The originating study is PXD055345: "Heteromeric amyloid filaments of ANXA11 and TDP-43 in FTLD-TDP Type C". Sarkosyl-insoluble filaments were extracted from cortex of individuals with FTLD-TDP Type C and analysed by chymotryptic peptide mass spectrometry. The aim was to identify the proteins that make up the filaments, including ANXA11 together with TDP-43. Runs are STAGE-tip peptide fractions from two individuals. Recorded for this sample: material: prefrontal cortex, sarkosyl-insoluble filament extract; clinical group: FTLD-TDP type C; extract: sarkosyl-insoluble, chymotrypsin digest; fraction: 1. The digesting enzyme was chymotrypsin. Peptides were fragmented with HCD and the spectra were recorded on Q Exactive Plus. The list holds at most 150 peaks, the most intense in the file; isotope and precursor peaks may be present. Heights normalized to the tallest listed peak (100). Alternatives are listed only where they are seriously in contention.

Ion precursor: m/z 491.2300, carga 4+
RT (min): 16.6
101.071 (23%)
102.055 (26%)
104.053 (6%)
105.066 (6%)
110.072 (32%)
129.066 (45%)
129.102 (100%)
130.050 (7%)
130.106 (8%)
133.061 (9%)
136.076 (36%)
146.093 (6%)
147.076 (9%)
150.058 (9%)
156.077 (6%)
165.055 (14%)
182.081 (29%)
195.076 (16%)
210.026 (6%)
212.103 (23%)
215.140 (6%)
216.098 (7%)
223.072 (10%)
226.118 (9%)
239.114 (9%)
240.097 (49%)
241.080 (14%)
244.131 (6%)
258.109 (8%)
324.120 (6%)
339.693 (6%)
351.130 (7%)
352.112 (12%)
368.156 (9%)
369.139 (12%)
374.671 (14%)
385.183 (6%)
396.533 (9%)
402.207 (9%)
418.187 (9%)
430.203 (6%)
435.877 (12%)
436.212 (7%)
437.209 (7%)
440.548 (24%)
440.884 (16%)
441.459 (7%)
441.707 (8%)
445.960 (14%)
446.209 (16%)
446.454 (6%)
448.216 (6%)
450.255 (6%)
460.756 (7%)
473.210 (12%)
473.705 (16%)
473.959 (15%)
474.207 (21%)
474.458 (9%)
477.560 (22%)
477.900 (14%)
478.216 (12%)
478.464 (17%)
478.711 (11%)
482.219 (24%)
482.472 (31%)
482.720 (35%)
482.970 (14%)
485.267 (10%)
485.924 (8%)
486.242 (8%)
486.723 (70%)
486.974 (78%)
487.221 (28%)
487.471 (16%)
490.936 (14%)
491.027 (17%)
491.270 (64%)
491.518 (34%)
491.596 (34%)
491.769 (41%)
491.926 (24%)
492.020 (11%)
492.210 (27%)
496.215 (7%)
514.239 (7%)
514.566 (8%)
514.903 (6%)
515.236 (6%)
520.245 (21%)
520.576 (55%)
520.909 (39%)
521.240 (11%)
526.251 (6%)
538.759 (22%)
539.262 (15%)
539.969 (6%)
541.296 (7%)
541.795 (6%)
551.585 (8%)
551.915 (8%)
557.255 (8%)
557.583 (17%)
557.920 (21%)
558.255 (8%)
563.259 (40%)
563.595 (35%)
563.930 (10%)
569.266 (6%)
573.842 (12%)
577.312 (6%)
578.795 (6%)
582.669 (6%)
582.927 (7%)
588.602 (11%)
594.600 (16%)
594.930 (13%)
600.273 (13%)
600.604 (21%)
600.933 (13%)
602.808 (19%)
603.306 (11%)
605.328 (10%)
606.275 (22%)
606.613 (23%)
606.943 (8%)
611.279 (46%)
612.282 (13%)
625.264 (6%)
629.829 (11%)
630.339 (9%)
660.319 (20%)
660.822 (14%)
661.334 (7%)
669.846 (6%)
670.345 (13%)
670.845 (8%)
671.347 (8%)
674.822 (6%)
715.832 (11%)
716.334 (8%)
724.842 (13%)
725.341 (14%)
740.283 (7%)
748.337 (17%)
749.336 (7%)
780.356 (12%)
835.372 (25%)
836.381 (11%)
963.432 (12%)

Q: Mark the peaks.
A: p-NH3++++ (486.974), p-H2O++++ (486.723), b2-NH3 (240.097), y5 (611.279), Imm-Y (136.076), Imm-H (110.072), y1 (182.081), p-NH3++++ isotope (487.221), Imm-E (102.055), y7 (835.372), y8++ (482.219), y11+++ (440.548), a1 (101.071), y9++ (538.759), y11++ (660.319), y10++ (602.808), y6 (748.337), y8-NH3++ (473.705), y11+++ isotope (440.884), p-NH3++++ 2nd isotope (487.471), y9++ isotope (539.262), y11++ isotope (660.822), y6++ (374.671), y12++ isotope (725.341), y12++ (724.842), y5 isotope (612.282), y8 (963.432), y8-H2O++ (473.210), b3-NH3 (369.139), y13-NH3++ (780.356), y7 isotope (836.381), y10++ isotope (603.306), y12-H2O++ (715.832), b2-H2O (239.114), y10+++ (402.207), y7++ (418.187), b3-H2O (368.156), int(QE) (258.109), y12-H2O++ isotope (716.334), b6-H2O (740.283), b4-H2O (496.215), int(QS) (216.098), y6 isotope (749.336), int(SRGE) (430.203), b5-H2O (625.264), y14+++ (569.266), y13+++ (526.251), int(N(+0.98)K) (244.131)

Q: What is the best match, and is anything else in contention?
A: QQEQEN(+0.98)KIQSHSRGEY (98%)